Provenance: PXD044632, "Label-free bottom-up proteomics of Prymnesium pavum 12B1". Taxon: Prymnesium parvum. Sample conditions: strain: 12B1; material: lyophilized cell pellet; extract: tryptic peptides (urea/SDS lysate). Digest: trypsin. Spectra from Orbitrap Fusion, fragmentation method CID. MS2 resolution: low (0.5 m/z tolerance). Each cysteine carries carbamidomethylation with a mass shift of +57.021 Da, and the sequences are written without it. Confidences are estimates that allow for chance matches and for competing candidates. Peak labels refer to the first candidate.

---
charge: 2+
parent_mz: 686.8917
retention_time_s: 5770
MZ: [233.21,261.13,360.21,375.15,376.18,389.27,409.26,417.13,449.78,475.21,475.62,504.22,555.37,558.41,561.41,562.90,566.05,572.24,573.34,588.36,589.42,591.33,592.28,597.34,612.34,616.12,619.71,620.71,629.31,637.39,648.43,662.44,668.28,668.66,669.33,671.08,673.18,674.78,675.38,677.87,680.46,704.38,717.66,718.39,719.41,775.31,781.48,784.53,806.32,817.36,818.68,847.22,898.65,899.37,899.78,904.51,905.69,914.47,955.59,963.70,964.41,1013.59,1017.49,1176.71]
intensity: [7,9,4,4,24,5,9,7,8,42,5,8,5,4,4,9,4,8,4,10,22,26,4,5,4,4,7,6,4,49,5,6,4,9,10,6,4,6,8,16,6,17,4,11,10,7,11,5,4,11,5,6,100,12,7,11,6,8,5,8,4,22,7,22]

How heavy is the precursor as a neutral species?
The value is 1371.769 Da, the product of (m/z − 1.00728) and 2.

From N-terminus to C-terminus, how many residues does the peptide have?
A total of 12 residues.

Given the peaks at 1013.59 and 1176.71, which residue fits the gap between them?
Here the gap is 163.12, a match for tyrosine (Y) with its residue mass of 163.06.

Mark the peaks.
- y3 +ITR, 389.27
- y5 +TV, 589.42
- y8 +PLV, 898.65
- y9 +D, 1013.59
- y10 +Y, 1176.71
- y11^2 +P, 637.39
- b3 +VPY, 360.21
- b4 +D, 475.21
- b5 +P, 572.24
- prec-H2O^2, 677.87
- b5 M+1, 573.34

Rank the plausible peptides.
VPYDPLVTVITR (confidence 0.99)

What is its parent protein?
Uncharacterized protein (AB1Y20_004434, A0AB34IZA1), residues 252 to 263.

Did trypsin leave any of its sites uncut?
None were missed.